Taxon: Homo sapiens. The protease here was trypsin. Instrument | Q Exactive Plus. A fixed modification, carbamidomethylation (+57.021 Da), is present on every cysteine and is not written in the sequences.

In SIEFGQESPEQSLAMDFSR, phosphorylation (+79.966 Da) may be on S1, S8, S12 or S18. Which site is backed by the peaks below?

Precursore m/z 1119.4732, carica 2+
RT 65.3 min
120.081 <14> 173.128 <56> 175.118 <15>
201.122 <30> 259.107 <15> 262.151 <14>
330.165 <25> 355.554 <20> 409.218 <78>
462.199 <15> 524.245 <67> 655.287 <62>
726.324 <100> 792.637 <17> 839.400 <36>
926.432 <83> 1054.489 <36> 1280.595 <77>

site: S8 | peptide: SIEFGQES(+79.97)PEQSLAMDFSR. ion(s): y8 at 926.432, y9 at 1054.489 and y11 at 1280.595 | fits: S8 | does not fit: S12. The observation of b2 at 201.122 and b3 at 330.165 is consistent with S8 and inconsistent with S1. The evidence from y3 at 409.218, y6 at 726.324 and y8 at 926.432 fits S8 and not S18.

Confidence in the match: 0.99
Assignments:
120.08: imm. F
173.13: a2
175.12: y1
201.12: b2
262.15: y2
330.17: b3
409.22: y3
462.20: internal EFGQ
524.25: y4
655.29: y5
726.32: y6
839.40: y7
926.43: y8
1054.49: y9
1280.60: y11